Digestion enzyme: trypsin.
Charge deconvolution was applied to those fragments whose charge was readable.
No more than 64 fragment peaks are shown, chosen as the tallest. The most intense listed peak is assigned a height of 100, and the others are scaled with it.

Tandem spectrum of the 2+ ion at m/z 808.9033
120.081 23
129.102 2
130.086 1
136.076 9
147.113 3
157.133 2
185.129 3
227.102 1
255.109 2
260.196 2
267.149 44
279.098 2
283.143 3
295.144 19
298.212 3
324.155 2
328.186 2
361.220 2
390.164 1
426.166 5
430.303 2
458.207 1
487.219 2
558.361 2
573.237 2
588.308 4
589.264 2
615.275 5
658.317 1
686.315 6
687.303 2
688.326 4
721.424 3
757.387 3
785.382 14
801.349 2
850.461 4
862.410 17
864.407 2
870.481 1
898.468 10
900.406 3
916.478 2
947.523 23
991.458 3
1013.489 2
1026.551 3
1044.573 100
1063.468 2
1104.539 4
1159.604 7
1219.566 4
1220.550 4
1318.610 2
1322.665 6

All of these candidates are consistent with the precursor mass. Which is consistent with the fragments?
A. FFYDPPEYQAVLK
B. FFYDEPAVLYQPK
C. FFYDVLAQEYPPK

Choose A, FFYDPPEYQAVLK.

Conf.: 99%
Assignments: y9 (1044.573) | a2 (267.149) | Imm-F (120.081) | y8 (947.523) | b2 (295.144) | Imm-Y (136.076) | y10 (1159.604) | int. PPEYQA (686.315) | y11 (1322.665) | int. PPEYQ (615.275) | int. FYD (426.166) | y7 (850.461) | int. PEYQAV (688.326) | y6 (721.424) | y1 (147.113) | int. PPE (324.155) | y2 (260.196) | int. PEYQA (589.264) | b4 (573.237) | int. PPEY (487.219) | y4 (430.303) | y5 (558.361) | y1-H2O (129.102) | y6++ (361.220) | int. YD (279.098) | int. PE (227.102) | int. PEY (390.164) | b3 (458.207) | y1-NH3 (130.086)